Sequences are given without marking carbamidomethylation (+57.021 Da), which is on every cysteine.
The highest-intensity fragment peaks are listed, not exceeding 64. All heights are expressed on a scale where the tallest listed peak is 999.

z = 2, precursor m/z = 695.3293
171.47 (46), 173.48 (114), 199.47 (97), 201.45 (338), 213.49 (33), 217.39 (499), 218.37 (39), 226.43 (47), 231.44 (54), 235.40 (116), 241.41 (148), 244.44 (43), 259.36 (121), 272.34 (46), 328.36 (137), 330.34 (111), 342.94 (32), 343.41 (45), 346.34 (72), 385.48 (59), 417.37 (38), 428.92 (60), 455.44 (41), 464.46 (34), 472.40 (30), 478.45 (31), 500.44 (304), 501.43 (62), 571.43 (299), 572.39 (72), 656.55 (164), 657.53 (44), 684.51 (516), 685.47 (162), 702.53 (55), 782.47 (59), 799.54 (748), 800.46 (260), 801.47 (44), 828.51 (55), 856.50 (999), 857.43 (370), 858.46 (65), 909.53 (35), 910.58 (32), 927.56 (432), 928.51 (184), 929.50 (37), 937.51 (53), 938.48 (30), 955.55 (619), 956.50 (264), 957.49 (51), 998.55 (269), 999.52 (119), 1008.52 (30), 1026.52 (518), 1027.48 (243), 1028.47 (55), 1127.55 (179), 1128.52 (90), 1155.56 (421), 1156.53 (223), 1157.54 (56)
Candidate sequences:
* RVEDALN[Deamidated]GVAEES (95%)
Mods: deamidation on N7
Precursor error: +1.5 ppm
Share of listed intensity explained: 59%
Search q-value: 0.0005
Protein: Photosystem antenna protein-like (Tery_1667, Q114Y6)
Location: 332-344
Taxon: Trichodesmium erythraeum
Precursor neutral mass: 1388.644 Da
Residues whose order the peaks leave open: R1-D4, E12-S13
Identified fragments:
856.50	b8
799.54	b7
955.55	b9
1026.52	b10
684.51	b6
1155.56	b11
857.43	b8 M+1
500.44	b4
571.43	b5
956.50	b9 M+1
800.46	b7 M+1
1027.48	b10 M+1
1156.53	b11 M+1
685.47	b6 M+1
572.39	b5 M+1
501.43	b4 M+1
782.47	b7-NH3
828.51	a8
937.51	b9-H2O
472.40	a4
1008.52	b10-H2O

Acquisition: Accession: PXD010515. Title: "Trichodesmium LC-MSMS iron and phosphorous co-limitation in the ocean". The sample is from Trichodesmium erythraeum IMS101. Sample details: strain: IMS101. Digestion protease: trypsin. Source instrument: Orbitrap Fusion. MS2 resolution: low (0.5 m/z tolerance).